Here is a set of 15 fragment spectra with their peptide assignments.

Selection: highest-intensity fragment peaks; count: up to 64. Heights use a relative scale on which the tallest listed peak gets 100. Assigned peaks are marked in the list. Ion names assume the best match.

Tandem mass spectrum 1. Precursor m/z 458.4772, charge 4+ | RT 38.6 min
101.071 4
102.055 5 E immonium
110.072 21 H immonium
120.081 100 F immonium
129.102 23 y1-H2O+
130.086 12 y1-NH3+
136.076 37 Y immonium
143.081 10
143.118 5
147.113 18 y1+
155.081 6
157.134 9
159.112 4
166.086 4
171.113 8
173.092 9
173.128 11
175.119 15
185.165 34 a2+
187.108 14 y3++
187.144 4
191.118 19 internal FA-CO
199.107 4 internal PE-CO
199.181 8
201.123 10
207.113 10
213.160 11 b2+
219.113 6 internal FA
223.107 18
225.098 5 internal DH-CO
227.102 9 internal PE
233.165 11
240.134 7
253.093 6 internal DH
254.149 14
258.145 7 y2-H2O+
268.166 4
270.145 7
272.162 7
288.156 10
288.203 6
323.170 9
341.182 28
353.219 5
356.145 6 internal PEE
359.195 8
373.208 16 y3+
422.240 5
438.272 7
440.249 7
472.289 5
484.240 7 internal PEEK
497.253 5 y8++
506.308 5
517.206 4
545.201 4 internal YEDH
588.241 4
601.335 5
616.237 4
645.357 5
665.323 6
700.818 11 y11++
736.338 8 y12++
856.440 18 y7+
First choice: VLFAYEDHPEEKPEK - 99%
Precursor mass error: -2.1 ppm
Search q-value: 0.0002
Protein: Signal peptide peptidase (spp, A7KX19)
Protein positions: 351-365
Organism: Drosophila melanogaster

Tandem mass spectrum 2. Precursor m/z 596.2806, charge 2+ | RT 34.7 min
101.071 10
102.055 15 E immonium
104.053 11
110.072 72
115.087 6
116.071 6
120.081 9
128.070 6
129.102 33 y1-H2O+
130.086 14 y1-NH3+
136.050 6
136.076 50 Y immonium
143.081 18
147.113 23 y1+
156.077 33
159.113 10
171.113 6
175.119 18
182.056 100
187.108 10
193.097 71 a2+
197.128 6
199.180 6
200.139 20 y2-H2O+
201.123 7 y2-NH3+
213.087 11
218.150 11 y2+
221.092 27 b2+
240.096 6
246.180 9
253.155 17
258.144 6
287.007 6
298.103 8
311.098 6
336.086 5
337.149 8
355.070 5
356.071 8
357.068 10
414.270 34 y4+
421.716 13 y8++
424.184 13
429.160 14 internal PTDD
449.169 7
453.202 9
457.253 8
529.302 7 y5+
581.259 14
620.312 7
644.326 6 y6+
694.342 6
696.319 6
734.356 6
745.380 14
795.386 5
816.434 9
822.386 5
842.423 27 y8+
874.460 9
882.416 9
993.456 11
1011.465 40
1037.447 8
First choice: GYEPTDDPVAK - 99%
Precursor mass error: +0.9 ppm
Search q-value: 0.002

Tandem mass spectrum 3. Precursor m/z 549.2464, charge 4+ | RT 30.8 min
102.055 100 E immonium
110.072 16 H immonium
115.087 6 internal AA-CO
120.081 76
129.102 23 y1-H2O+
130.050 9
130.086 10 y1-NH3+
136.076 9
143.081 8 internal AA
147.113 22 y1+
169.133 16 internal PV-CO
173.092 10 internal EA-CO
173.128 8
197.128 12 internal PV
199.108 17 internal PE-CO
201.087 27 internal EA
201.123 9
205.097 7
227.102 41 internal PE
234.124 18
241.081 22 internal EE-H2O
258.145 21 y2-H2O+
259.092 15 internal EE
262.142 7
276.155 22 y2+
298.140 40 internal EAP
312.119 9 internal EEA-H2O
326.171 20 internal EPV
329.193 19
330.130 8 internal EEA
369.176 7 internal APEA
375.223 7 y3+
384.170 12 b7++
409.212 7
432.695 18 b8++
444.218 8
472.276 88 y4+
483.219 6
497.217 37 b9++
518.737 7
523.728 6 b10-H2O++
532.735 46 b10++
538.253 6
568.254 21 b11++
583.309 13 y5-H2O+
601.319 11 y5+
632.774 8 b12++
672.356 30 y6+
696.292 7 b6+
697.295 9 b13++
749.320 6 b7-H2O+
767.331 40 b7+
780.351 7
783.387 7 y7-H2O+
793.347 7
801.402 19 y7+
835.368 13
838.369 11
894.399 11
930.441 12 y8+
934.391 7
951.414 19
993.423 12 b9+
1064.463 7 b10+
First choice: HKGDEEAPEAAEEEAEPVEK - 90%
Precursor mass error: -6.6 ppm
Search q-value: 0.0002

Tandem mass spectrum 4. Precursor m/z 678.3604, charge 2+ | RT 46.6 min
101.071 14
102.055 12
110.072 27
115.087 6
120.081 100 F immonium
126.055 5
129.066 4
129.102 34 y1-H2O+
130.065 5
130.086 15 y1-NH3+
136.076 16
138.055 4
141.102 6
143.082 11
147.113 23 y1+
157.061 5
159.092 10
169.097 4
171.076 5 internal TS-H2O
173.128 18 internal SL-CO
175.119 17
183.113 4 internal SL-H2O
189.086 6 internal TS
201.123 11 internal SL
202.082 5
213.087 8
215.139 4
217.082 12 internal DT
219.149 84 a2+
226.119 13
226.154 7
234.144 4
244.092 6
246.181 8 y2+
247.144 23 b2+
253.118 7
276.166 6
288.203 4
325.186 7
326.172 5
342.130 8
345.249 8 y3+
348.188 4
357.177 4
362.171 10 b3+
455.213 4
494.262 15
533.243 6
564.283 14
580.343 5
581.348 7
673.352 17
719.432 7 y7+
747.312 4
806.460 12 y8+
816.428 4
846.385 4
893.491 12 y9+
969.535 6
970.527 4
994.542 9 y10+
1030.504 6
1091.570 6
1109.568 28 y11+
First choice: FVDTSSSSSLVVK - 90%
Precursor mass error: +6.1 ppm
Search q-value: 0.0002
Protein: Something that sticks like glue, isoform A (snama, Q9XZ21)
Protein positions: 1156-1168
Organism: Drosophila melanogaster

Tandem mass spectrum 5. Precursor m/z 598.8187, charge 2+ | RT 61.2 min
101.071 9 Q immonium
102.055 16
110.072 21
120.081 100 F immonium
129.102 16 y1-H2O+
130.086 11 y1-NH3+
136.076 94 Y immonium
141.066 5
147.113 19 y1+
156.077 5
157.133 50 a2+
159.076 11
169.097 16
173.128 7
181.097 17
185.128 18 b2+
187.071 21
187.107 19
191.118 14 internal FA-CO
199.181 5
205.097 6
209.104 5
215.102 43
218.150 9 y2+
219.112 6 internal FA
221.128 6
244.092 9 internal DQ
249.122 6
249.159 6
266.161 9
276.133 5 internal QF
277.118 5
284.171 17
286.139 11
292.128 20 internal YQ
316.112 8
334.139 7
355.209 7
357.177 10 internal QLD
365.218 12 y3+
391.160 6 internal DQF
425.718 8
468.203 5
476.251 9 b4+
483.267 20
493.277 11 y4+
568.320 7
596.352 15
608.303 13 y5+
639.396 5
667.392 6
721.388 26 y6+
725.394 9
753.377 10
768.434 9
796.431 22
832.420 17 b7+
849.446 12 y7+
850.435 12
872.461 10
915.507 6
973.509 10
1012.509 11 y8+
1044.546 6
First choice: ALYQLDQFAK - 99%
Precursor mass error: -0.7 ppm
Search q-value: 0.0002

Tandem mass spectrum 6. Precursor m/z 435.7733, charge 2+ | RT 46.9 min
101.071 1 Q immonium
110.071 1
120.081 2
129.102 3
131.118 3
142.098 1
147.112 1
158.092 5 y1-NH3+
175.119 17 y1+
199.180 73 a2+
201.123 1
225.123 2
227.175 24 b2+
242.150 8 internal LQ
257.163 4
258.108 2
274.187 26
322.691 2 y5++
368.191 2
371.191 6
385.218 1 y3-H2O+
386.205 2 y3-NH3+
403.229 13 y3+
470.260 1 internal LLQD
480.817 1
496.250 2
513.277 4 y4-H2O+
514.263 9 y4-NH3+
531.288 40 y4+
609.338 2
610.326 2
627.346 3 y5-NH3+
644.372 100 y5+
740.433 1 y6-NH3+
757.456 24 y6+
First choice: ILLQDLR - 99%
Precursor mass error: -1.6 ppm
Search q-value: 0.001

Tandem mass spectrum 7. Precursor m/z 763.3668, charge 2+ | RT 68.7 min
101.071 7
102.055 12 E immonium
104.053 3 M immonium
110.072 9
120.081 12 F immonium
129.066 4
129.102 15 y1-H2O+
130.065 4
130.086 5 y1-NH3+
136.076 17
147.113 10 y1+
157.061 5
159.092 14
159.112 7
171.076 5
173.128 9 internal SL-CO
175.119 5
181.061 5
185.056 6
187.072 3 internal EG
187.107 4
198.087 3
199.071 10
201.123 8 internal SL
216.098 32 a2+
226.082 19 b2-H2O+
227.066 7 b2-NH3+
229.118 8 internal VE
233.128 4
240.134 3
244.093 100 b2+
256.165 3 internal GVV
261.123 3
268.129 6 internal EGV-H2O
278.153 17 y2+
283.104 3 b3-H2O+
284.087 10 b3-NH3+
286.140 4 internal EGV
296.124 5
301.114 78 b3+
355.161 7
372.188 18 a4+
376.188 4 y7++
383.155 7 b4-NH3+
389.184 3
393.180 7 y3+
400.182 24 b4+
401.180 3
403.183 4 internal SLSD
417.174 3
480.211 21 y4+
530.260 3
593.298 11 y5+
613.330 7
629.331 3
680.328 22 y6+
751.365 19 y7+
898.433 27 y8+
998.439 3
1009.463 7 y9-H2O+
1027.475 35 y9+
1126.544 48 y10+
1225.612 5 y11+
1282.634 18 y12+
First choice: NEGVVEFASLSDMK - 99%
Precursor mass error: +4.0 ppm
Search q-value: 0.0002
Protein: Serine-arginine protein 55 (B52, P26686)
Protein positions: 157-170
Organism: Drosophila melanogaster

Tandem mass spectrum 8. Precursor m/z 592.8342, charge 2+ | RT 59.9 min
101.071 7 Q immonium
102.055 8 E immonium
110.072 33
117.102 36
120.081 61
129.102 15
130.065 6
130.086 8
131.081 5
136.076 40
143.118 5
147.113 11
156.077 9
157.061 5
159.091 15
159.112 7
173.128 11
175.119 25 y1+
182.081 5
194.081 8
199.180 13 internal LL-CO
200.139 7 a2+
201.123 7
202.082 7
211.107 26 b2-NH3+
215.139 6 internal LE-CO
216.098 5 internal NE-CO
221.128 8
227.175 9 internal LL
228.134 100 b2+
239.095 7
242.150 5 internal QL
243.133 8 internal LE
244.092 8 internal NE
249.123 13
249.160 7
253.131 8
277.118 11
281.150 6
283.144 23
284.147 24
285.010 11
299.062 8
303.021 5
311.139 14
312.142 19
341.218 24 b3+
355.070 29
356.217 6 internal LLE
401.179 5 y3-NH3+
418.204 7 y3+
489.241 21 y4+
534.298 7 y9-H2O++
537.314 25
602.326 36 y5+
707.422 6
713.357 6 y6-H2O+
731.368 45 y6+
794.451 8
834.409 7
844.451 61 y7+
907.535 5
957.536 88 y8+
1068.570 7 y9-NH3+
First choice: VQLLELANER - 99%
Precursor mass error: -1.9 ppm
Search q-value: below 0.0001
Protein: Drosophila dodeca-satellite protein 1 (Dp1, Q9U982)
Protein positions: 729-738
Organism: Drosophila melanogaster

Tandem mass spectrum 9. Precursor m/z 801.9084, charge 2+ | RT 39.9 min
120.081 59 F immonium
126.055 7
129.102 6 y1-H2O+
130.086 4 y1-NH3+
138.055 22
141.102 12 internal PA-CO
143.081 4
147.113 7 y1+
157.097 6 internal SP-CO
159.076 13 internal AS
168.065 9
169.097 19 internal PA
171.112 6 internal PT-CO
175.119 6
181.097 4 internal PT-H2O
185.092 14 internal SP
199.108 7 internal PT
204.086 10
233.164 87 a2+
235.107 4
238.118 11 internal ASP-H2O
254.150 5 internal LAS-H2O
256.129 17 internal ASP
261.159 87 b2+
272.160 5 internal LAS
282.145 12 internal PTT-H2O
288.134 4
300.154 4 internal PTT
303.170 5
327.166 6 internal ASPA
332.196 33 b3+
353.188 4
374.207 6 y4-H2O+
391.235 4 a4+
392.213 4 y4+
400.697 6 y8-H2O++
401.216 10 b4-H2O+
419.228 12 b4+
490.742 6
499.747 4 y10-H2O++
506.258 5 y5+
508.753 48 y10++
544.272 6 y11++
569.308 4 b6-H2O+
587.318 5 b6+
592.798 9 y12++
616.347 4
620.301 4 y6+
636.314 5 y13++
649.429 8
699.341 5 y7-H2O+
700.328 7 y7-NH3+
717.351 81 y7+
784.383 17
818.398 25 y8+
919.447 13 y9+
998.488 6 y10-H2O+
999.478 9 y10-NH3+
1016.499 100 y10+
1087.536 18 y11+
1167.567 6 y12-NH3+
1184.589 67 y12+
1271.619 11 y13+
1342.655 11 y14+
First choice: FLASPAPTTPNNSSAK - 99%
Precursor mass error: -1.7 ppm
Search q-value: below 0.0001
Protein: Transcription elongation factor S-II (TfIIS, P20232)
Protein positions: 79-94
Organism: Drosophila melanogaster

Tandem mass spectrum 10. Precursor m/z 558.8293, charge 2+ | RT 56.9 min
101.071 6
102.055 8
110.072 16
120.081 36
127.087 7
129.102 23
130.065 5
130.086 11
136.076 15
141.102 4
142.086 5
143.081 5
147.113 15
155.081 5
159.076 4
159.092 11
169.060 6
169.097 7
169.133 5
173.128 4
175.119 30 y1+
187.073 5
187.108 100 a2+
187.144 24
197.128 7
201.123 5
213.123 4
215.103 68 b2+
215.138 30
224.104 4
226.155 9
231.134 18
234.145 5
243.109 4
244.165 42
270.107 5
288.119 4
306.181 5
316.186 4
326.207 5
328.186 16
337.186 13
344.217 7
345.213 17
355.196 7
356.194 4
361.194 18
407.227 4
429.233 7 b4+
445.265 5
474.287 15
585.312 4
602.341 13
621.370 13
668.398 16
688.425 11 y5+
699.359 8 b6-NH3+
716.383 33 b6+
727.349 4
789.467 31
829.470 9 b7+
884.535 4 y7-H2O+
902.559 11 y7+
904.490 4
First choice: DVTIMRLIR - 85%
Precursor mass error: -4.0 ppm
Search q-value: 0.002
Protein: Eukaryotic translation initiation factor 3 subunit A (eIF3a, Q9VN25)
Protein positions: 436-444
Organism: Drosophila melanogaster

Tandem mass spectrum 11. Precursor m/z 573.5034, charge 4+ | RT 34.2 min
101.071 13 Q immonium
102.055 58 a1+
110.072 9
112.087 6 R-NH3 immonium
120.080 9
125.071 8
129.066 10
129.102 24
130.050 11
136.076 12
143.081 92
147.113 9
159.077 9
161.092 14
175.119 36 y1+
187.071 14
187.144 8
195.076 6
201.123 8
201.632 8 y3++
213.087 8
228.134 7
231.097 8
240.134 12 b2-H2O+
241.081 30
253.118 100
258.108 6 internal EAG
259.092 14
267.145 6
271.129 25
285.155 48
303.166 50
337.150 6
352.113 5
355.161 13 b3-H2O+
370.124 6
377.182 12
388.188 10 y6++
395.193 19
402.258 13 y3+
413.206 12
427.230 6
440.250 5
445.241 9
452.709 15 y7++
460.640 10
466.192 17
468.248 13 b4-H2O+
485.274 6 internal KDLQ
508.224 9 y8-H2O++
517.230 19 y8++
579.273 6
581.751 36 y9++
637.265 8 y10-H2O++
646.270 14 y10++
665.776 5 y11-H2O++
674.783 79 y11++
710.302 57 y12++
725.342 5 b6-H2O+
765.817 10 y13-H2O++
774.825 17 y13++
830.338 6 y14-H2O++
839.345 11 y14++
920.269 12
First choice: EKDLQEEAGEEEEEEDARR - 99%
Precursor mass error: +0.5 ppm
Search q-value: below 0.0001
Protein: Something about silencing protein 10 (Sas10, Q9I7W5)
Protein positions: 339-357
Organism: Drosophila melanogaster

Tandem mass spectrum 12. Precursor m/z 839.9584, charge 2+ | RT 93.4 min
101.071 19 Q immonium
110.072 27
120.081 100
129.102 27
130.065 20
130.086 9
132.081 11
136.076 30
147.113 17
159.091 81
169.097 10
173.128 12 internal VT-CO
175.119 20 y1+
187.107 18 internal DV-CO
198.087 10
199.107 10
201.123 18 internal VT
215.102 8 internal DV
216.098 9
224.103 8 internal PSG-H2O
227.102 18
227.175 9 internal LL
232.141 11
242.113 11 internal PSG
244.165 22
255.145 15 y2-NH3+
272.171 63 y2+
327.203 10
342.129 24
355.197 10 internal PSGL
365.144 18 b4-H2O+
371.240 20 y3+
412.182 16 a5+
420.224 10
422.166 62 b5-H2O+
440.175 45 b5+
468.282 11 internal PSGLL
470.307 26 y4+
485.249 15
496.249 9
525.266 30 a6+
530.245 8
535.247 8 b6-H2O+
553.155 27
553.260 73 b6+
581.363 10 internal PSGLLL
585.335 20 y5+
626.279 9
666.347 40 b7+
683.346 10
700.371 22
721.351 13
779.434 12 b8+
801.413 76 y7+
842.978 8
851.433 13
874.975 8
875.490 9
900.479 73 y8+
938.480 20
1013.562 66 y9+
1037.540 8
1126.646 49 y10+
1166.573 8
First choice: [Gln->pyro-Glu]-QSPSGLLLVTDDVVPR - 99%
Precursor mass error: +5.1 ppm
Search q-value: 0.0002

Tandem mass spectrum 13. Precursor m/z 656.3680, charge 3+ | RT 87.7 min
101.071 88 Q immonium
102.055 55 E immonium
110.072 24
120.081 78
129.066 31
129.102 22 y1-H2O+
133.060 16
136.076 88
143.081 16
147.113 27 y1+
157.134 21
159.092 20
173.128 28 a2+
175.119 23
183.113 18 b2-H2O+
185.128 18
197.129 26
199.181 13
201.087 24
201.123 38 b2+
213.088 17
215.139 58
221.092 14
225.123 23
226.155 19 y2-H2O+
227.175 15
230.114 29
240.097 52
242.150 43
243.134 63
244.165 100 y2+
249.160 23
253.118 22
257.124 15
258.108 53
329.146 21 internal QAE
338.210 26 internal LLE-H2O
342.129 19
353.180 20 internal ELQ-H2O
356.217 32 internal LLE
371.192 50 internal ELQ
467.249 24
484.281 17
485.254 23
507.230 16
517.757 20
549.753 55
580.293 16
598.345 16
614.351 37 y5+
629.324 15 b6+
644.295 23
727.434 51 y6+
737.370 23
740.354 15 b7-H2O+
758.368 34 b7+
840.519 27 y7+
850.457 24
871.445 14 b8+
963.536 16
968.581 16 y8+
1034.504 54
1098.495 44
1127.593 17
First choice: VTTQQAELQQLLEQLPK - 99%
Precursor mass error: +4.4 ppm
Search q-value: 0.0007
Protein: RalA-binding protein 1 (Rlip, Q9VDG2)
Protein positions: 293-309
Organism: Drosophila melanogaster

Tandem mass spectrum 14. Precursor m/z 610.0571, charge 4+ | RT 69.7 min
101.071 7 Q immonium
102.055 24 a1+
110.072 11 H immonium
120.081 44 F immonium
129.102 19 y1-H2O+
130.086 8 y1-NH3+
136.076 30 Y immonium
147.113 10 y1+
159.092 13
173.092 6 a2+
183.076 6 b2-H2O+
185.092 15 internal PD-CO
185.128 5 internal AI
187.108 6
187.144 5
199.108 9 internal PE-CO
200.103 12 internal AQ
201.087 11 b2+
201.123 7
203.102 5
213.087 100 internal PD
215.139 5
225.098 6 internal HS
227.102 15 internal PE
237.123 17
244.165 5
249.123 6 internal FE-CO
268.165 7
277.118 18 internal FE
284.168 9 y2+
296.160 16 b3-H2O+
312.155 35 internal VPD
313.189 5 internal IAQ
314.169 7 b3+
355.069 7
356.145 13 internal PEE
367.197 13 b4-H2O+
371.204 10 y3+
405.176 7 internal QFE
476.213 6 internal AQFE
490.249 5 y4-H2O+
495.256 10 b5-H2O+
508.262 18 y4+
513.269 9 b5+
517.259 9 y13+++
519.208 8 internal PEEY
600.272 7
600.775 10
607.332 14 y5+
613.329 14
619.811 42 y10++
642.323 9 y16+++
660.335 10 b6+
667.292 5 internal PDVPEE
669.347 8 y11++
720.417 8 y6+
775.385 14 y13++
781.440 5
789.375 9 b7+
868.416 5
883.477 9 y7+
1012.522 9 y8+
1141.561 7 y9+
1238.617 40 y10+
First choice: EAIAQFEVPDVPEEYIVHSHK - 99%
Precursor mass error: +1.3 ppm
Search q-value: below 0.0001
Protein: GEO09167p1 (Nph, Q9VAC4)
Protein positions: 15-35
Organism: Drosophila melanogaster

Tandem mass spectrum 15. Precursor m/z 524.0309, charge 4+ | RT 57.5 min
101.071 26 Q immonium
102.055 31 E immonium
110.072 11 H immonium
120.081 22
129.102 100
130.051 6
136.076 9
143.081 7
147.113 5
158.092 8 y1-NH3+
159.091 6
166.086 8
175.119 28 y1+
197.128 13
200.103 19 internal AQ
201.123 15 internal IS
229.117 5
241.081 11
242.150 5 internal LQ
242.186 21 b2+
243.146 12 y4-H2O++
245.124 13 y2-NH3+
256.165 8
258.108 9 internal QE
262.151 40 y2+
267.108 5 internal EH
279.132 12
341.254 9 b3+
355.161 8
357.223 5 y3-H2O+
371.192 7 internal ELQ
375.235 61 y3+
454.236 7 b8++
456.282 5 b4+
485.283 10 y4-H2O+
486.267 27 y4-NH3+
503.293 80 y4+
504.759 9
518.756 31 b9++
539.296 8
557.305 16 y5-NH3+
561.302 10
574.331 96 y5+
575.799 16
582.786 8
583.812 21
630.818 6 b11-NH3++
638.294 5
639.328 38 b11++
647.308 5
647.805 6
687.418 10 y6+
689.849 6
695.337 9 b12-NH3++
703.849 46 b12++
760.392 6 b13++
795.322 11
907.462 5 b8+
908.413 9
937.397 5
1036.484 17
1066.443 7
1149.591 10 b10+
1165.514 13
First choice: IKVDGQEHELQELAQISR - 98%
Precursor mass error: +1.5 ppm
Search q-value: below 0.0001
Protein: Ribosome-recycling factor, mitochondrial (mRRF1, Q8T0M6)
Protein positions: 113-130
Organism: Drosophila melanogaster

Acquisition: Origin (species): Drosophila melanogaster. Peptides were produced with trypsin as the protease. Acquisition details: instrument Q Exactive, fragmentation HCD.